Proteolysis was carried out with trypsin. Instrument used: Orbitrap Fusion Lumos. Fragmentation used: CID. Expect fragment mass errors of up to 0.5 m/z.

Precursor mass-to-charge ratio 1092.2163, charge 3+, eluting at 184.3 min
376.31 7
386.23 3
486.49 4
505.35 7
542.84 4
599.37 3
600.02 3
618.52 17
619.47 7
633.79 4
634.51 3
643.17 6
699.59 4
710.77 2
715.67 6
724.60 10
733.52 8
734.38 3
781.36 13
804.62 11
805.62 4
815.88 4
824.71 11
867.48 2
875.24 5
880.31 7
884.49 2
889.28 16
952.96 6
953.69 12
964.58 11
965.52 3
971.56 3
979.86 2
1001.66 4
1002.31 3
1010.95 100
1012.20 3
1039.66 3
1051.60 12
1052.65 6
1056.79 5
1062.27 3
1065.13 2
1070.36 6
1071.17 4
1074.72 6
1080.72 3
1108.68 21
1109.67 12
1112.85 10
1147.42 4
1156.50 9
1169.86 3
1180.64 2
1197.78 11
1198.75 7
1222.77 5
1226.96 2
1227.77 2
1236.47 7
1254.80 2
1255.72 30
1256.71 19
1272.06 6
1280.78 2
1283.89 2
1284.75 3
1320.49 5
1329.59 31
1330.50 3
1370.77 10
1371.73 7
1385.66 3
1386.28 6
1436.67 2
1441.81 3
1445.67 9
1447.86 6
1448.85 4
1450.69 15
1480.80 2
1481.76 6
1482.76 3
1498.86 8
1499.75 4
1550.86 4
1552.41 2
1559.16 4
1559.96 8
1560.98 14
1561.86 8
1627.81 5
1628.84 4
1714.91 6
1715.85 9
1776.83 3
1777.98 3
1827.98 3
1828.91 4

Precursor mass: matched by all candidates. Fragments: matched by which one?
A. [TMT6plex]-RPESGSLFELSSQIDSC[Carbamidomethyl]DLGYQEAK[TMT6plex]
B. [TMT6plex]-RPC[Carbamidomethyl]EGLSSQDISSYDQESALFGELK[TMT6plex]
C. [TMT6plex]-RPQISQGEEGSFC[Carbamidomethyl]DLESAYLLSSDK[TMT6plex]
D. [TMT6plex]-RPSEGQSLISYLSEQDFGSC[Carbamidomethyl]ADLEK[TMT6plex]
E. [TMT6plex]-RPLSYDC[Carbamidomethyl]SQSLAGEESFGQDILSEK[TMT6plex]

Answer: D

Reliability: 0.99
Interpreted peaks: 376.31: y1, 505.35: y2, 618.52: y3, 733.52: y4, 804.62: y5, 964.58: y6, 1051.60: y7, 1108.68: y8, 1255.72: y9, 1370.77: y10, 1498.86: y11, 1627.81: y12, 1714.91: y13, 1827.98: y14, 1039.66: y16++, 1445.67: y24++, 699.59: b4, 884.49: b6, 971.56: b7, 1197.78: b9, 1284.75: b10, 1447.86: b11, 724.60: b11++, 1560.98: b12, 781.36: b12++, 824.71: b13++, 889.28: b14++, 1010.95: b16++, 1112.85: b18++, 1156.50: b19++, 1329.59: b22++, 1480.80: y11-H2O, 1481.76: y11-NH3, 619.47: y3 13C, 734.38: y4 13C, 805.62: y5 13C, 965.52: y6 13C, 1052.65: y7 13C, 1109.67: y8 13C, 1198.75: b9 13C, 1256.71: y9 13C, 1371.73: y10 13C, 1448.85: b11 13C, 1482.76: y11-NH3 13C, 1499.75: y11 13C, 1561.86: b12 13C, 1628.84: y12 13C, 1828.91: y14 13C